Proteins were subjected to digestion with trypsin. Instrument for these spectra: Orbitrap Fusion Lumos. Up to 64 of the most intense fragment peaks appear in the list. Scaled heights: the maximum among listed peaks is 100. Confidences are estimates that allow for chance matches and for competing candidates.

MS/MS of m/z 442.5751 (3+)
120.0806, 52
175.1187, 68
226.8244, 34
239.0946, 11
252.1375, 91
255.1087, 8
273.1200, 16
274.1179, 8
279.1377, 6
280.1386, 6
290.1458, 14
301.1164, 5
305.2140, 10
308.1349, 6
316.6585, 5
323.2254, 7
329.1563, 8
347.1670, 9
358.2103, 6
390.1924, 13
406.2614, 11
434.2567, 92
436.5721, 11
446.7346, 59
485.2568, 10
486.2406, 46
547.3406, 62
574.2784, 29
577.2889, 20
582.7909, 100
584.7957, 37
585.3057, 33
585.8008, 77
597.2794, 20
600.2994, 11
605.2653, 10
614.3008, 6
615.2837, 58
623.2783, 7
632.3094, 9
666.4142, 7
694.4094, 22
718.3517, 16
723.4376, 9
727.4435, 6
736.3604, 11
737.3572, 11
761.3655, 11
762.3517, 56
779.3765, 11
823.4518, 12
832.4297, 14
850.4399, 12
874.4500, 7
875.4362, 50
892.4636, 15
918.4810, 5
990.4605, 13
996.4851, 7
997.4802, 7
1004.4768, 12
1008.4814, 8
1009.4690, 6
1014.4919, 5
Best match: (+304.21)-ELFEGRDR [firm, 99%]
Calculated mass: 1324.7060 Da
Precursor error: -1.9 ppm
Explained intensity: 58%
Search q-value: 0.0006
Peak assignments: b1 = 434.2567, y4^2 = 252.1375, y1 = 175.1187, b2 = 547.3406, y7^2 = 446.7346, y5-17 = 615.2837, y6-17 = 762.3517, immonium F = 120.0806, y7-17 = 875.4362, y4-17 = 486.2406, b3 = 694.4094, y2-17 = 273.1200, y7 = 892.4636, y2 = 290.1458, y6^2 = 390.1924, b4 = 823.4518, y6-18 = 761.3655, a1 = 406.2614, precursor-18^3 = 436.5721, y6 = 779.3765, whole tag = 305.2140, y4-18 = 485.2568, y5 = 632.3094, internal GRD = 329.1563, y7-18 = 874.4500, a3 = 666.4142, y5-18 = 614.3008, y5^2 = 316.6585